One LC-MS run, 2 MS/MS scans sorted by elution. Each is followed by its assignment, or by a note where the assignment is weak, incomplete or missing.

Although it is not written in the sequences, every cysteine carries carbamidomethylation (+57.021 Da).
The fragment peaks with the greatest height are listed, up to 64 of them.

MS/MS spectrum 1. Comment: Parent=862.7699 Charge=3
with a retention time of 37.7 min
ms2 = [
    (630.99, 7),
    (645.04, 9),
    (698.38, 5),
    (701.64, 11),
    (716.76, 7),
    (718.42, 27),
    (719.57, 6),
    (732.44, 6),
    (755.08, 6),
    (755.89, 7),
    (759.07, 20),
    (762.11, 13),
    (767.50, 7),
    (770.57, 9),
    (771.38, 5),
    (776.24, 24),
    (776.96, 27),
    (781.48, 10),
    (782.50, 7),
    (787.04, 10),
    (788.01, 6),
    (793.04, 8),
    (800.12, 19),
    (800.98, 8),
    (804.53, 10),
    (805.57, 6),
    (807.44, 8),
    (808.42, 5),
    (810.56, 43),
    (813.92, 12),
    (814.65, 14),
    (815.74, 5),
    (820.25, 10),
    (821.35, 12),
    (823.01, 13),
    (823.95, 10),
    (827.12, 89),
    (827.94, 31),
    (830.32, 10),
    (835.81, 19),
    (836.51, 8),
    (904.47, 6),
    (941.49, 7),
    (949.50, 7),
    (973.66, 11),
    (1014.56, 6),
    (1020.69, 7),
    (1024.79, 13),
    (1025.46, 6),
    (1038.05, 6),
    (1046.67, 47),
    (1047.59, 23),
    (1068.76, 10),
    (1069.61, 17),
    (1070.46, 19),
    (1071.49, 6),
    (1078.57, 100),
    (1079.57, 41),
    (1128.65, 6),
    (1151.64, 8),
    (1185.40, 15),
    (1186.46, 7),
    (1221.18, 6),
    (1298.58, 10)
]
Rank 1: TSNKPLM[Oxidation]IIHHLDECPHSQ[Deamidated]ALK, probability 90%
Marked peaks: 1078.57 is y18++; 718.42 is y12++; 759.07 is b13++; 1070.46 is y9; 1185.40 is y10; 973.66 is y16++; 701.64 is b12++; 787.04 is y13++; 781.48 is y7; 1298.58 is y11; 645.04 is b11++; 1151.64 is b10; 1020.69 is b17++; 1186.46 is y10 13C; 941.49 is y8; 1014.56 is b9; 1071.49 is y9 13C; 1128.65 is b19++

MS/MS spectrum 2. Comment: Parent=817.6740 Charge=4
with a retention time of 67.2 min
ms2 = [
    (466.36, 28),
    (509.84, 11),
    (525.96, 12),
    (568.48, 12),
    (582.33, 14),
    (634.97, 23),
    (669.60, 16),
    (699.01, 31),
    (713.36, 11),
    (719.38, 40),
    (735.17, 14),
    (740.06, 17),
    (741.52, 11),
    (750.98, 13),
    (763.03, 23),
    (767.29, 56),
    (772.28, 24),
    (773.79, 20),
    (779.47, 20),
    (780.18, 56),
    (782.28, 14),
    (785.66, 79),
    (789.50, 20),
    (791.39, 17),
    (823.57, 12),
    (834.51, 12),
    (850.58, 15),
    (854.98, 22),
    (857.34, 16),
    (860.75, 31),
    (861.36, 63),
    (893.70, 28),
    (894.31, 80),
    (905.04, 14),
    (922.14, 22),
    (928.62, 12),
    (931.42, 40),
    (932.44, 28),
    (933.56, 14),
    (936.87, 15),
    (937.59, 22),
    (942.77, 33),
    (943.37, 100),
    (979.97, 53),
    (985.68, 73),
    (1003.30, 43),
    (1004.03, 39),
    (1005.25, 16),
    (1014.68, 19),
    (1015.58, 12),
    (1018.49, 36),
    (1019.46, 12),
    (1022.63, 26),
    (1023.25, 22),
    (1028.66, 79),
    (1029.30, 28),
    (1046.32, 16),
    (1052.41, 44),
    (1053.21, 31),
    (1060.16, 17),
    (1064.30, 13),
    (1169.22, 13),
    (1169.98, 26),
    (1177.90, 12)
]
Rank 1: not identified

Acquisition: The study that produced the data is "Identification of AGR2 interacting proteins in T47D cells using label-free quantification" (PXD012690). Taxon: Homo sapiens. The study identifies proteins interacting with the ER protein disulfide isomerase AGR2 in T47D breast cancer cells. Lysates from DSP-crosslinked or non-crosslinked cells were pulled down with the AGR2-specific peptide aptamer E7 or the nonspecific control peptide F4. Eluates were analysed by label-free quantification LC-MS/MS in four technical injections each. Recorded for this sample: strain: T47D; material: cell lysate pull-down eluate; medium: DMEM high glucose with 10% fetal bovine serum. Protein digestion was performed with trypsin. Measured on LTQ Orbitrap Velos (CID). The fragment scans are low resolution (about ±0.5 m/z).